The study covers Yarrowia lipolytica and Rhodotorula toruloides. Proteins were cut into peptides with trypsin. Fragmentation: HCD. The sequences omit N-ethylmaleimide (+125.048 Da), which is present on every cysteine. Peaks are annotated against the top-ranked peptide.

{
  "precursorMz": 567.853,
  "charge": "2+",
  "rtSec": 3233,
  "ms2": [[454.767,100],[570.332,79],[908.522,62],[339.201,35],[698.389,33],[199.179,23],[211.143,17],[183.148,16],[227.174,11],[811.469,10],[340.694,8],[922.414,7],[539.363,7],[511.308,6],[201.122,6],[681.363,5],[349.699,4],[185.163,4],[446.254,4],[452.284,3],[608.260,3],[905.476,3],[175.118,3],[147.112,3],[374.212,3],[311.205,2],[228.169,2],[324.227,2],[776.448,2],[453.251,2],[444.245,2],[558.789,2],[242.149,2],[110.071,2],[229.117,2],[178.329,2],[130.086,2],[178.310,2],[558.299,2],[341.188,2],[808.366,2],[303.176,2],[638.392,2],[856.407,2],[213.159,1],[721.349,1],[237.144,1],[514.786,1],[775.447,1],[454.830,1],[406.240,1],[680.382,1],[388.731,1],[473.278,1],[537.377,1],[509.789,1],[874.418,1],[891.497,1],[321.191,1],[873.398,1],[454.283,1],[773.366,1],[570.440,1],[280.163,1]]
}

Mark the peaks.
{"175.118": "y(1)", "303.176": "y(2)", "374.212": "y(3)", "473.278": "y(4)", "570.332": "y(5)", "698.389": "y(6)", "349.699": "y(6)^2", "811.469": "y(7)", "406.240": "y(7)^2", "908.522": "y(8)", "454.767": "y(8)^2", "511.308": "y(9)^2", "227.174": "b(2)", "324.227": "b(3)", "681.363": "y(6)-NH3", "341.188": "y(6)-NH3^2", "891.497": "y(8)-NH3", "446.254": "y(8)-NH3^2", "199.179": "a(2)", "183.148": "internal LP-CO", "211.143": "internal LP", "242.149": "internal LQ", "339.201": "internal PLQ", "452.284": "internal LPLQ"}

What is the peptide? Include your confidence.
ILPLQPVAQR (0.99)

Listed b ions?
b2 and b3.

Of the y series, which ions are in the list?
y1, y2, y3, y4, y5, y6, y7, y8 and y9.